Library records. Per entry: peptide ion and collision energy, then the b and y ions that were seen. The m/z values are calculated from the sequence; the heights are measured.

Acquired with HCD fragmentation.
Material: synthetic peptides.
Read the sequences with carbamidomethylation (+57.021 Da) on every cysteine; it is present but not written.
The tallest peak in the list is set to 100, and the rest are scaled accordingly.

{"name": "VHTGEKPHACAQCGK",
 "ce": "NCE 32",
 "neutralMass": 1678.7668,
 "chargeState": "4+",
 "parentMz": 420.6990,
 "peaks": [[147.113, 14, "y1"], [204.134, 34, "y2"], [237.135, 100, "b2"], [296.156, 8, "b8(3+)"], [364.165, 60, "y3"], [396.857, 7, "b11(3+)"], [527.573, 14, "y14(3+)"], [563.261, 15, "y5"], [594.783, 10, "b11(2+)"], [671.803, 11, "y12(2+)"], [722.327, 8, "y13(2+)"], [723.291, 11, "y6"], [794.328, 13, "y7"]]}

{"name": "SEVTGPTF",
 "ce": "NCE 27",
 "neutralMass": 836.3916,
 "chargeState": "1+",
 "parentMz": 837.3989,
 "peaks": [[166.086, 1, "y1"], [217.082, 11, "b2"], [267.134, 10, "y2"], [316.150, 10, "b3"], [364.187, 100, "y3"], [417.198, 10, "b4"], [421.208, 56, "y4"], [474.219, 9, "b5"], [522.256, 53, "y5"], [571.272, 3, "b6"], [621.324, 15, "y6"], [672.320, 6, "b7"], [750.367, 1, "y7"]]}

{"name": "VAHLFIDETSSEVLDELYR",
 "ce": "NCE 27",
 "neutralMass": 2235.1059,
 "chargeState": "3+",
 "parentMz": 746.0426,
 "peaks": [[171.113, 3, "b2"], [175.119, 13, "y1"], [308.172, 5, "b3"], [338.182, 22, "y2"], [404.714, 4, "y6(2+)"], [421.256, 9, "b4"], [451.266, 11, "y3"], [463.243, 4, "b8(2+)"], [513.766, 9, "b9(2+)"], [568.324, 7, "b5"], [580.309, 24, "y4"], [656.325, 19, "y11(2+)"], [665.320, 21, "b12(2+)"], [681.408, 12, "b6"], [695.336, 73, "y5"], [714.854, 6, "b13(2+)"], [796.435, 9, "b7"], [808.420, 100, "y6"], [907.488, 52, "y7"], [925.478, 16, "b8"], [1026.526, 14, "b9"], [1036.531, 19, "y8"], [1113.557, 8, "b10"], [1123.563, 10, "y9"], [1210.595, 9, "y10"], [1311.643, 8, "y11"], [1329.632, 13, "b12"], [1428.701, 6, "b13"]]}

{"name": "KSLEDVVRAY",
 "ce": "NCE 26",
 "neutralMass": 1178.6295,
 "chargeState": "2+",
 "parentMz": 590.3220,
 "peaks": [[182.081, 3, "y1"], [216.134, 11, "b2"], [253.118, 2, "y2"], [329.218, 6, "b3"], [409.219, 9, "y3"], [458.261, 8, "b4"], [464.267, 15, "b8(2+)"], [482.759, 1, "y8(2+)"], [499.785, 11, "b9(2+)"], [508.288, 12, "y4"], [573.288, 14, "b5"], [607.356, 22, "y5"], [672.356, 5, "b6"], [722.383, 31, "y6"], [771.425, 4, "b7"], [851.426, 33, "y7"], [964.510, 43, "y8"], [1051.542, 100, "y9"]]}

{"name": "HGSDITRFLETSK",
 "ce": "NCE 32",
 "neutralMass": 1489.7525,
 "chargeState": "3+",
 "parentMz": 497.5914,
 "peaks": [[147.113, 100, "y1"], [195.088, 44, "b2"], [234.145, 29, "y2"], [335.193, 23, "y3"], [384.193, 27, "b7(2+)"], [397.147, 36, "b4"], [464.235, 12, "y4"], [510.231, 8, "b5"], [514.270, 28, "b9(2+)"], [547.814, 30, "y9(2+)"], [578.791, 68, "b10(2+)"], [629.315, 46, "b11(2+)"], [648.843, 9, "y11(2+)"], [672.831, 32, "b12(2+)"], [677.354, 98, "y12(2+)"]]}

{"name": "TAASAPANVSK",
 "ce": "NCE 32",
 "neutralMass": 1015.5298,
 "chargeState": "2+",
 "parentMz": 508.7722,
 "peaks": [[147.113, 2, "y1"], [173.092, 100, "b2"], [234.145, 7, "y2"], [244.129, 20, "b3"], [308.177, 16, "y6(2+)"], [331.161, 6, "b4"], [333.213, 4, "y3"], [343.695, 5, "y7(2+)"], [387.211, 1, "y8(2+)"], [402.198, 4, "b5"], [422.730, 1, "y9(2+)"], [447.256, 7, "y4"], [499.251, 1, "b6"], [518.293, 4, "y5"], [615.346, 98, "y6"], [686.383, 27, "y7"], [773.415, 48, "y8"], [783.400, 1, "b9"], [844.452, 70, "y9"], [915.489, 4, "y10"]]}